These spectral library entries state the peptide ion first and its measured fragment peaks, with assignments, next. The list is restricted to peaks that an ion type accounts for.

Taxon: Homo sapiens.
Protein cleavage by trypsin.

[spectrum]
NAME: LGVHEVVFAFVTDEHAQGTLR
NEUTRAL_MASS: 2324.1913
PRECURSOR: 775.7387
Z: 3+
    645.37 (100) (y6)
    536.29 (68) (b5)
    782.43 (67) (y7)
    635.35 (56) (b6)
    734.42 (56) (b7)
    574.33 (53) (y5)
    1127.54 (52) (y10)
    952.53 (46) (b9)
    686.02 (46) (y18+++)
    564.27 (42) (y10++)
    446.27 (39) (y4)
    1099.59 (39) (b10)
    1026.50 (33) (y9)
    881.49 (30) (b8)
    1226.60 (29) (y11)
    911.46 (25) (y8)
    613.81 (24) (y11++)
    391.71 (23) (y7++)
    379.24 (22) (a4)
    895.46 (21) (y16++)
    959.99 (21) (y17++)
    687.35 (20) (y12++)
    796.40 (20) (y14++)
    407.24 (19) (b4)
    476.77 (19) (b9++)
    465.25 (17) (int VFAF)
    1028.52 (15) (y18++)
    447.23 (15) (y8-H2O++)
    555.27 (11) (y10-H2O++)
    886.45 (11) (y16-H2O++)
    456.24 (10) (y8++)
    247.14 (10) (int VF)
    366.18 (9) (int VHE)
    318.18 (9) (b6++)
    550.29 (9) (b10++)
Confidence in the match: very strong, 99%

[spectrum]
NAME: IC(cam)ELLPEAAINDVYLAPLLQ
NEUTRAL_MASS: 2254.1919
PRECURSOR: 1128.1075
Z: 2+
    470.30 (100) (y4)
    541.33 (40) (y5)
    629.33 (30) (b5)
    516.25 (29) (b4)
    324.23 (13) (int LLP)
    260.16 (11) (y2)
    601.34 (10) (a5)
    395.26 (9) (int LAPL)
    1110.59 (9) (b10)
    1626.89 (8) (y15)
    373.25 (8) (y3)
    403.16 (7) (b3)
    817.48 (7) (y7)
    926.47 (6) (b8)
    997.51 (6) (b9)
    654.42 (5) (y6)
    482.26 (4) (int PEAAI)
Confidence in the match: very strong, 99%